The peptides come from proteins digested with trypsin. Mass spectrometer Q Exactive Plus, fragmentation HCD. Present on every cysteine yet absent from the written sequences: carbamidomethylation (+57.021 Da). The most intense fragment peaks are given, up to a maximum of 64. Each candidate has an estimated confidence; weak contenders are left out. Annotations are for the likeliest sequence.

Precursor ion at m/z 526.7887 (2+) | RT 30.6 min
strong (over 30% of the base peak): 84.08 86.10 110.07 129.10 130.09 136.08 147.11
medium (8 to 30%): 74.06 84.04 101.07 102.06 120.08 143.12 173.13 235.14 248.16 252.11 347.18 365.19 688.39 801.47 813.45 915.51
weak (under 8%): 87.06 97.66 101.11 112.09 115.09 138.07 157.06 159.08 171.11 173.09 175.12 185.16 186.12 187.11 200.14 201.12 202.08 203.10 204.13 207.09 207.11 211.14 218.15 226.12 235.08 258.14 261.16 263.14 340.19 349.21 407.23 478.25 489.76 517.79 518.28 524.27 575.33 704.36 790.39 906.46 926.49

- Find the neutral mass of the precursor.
  Subtract 1.00728 from the m/z and multiply the result by 2: 1051.563 Da.

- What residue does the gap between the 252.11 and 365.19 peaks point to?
  The spacing comes out at 113.08. That corresponds to leucine or isoleucine (L/I), residue mass 113.08.

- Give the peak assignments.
  74.06 immonium T
84.04 immonium E-H2O
84.08 immonium K-NH3
86.10 immonium L/I
87.06 immonium N
101.11 immonium K
102.06 immonium E
110.07 immonium H
129.10 y1-H2O
130.09 y1-NH3
147.11 y1
203.10 int. TT
211.14 int. LP
235.08 b2-NH3
248.16 y2
252.11 b2
340.19 int. PIE
347.18 b3-H2O
349.21 y3
365.19 b3
478.25 y4
517.79 parent-H2O^2
518.28 parent-NH3^2
575.33 b5
688.39 y6
801.47 y7
906.46 b8
915.51 y8

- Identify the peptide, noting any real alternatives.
  HNLPIETTK, 99%

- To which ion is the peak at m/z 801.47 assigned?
  Peak at m/z 801.47, assigned y7: the last 7 residues (LPIETTK), charge 1+.

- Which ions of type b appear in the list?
  b2, b3, b5 and b8.

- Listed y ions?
  y1, y2, y3, y4, y6, y7 and y8.

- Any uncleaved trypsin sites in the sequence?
  None were missed.